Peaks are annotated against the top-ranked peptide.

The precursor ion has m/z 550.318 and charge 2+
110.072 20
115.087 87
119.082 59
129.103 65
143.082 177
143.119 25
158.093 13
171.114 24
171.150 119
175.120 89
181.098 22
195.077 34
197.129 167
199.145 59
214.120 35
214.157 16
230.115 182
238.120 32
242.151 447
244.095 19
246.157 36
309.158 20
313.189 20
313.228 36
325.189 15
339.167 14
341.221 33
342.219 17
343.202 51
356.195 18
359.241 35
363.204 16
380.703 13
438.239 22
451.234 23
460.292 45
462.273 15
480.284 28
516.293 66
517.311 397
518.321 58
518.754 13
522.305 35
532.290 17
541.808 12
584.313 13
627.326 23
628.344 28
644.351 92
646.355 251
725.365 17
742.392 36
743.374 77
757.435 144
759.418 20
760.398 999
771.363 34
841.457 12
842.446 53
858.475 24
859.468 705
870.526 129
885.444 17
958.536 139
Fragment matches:
175.120	y1
516.293	y5
644.351	y6
757.435	y7
870.526	y8
230.115	b2
343.202	b3
158.093	y1-NH3
627.326	y6-NH3
325.189	b3-H2O
541.808	precursor-NH3^2
Potential peptides:
1) TQILQGGVQR	0.90
Mods: none
Theoretical neutral mass: 1098.6146 Da
Bond coverage: 5 of 9
Species: Acididesulfobacillus acetoxydans
Residues whose order the peaks leave open: T1-Q2, G6-Q9

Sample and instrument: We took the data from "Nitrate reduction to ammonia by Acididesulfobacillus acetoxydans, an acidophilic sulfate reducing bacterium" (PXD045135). In terms of species, the sample is from Acididesulfobacillus acetoxydans. Sample conditions: strain: DSM 29876; material: cells; medium: anoxic basal medium with glycerol and yeast extract; time: mid-exponential phase; treatment: nitrate as electron acceptor (20 mM nitrate). Digestion of the proteins employed trypsin. Instrument and fragmentation method: Orbitrap Exploris 480, HCD.